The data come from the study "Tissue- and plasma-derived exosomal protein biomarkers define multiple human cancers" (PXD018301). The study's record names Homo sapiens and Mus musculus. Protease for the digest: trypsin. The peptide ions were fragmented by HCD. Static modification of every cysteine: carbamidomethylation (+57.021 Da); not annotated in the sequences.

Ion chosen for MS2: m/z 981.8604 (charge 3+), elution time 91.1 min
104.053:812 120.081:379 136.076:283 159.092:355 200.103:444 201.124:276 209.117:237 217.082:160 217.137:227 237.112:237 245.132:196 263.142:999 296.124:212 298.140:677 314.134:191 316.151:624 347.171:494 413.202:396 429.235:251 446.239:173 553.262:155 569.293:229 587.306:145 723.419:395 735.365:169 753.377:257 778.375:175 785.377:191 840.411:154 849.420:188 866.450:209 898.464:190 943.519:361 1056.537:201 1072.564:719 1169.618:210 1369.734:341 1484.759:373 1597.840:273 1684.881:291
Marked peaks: 263.142 is y2 +ML, 217.082 is b2 +DT, 316.151 is b3 +V, 429.235 is b4 +L, 587.306 is b6 +SA, 943.519 is b9 +LSR, 1072.564 is b10 +E, 1169.618 is b11 +P, 1369.734 is b13 +TV, 1484.759 is b14 +D, 1597.840 is b15 +I, 1684.881 is b16 +S, 245.132 is y2-H2O, 298.140 is b3-H2O, 569.293 is b6-H2O, 201.124 is int. TV, 296.124 is int. PDT-H2O, 314.134 is int. PDT, 413.202 is int. PTVD, 104.053 is imm(M)
First choice: DTVLSALSREPTVDISPDTVGTLSLIML (probable)
Modified residues: none; Calculated monoisotopic mass: 2942.5522 Da; Cleavages seen: 12 of 27; Neutral mass: 2942.559 Da; Peptide ends: one end was not made by the enzyme; Residues the ladder does not order: D1-T2, S5-A6, L7-R9, T12-V13, P17-I26, M27-L28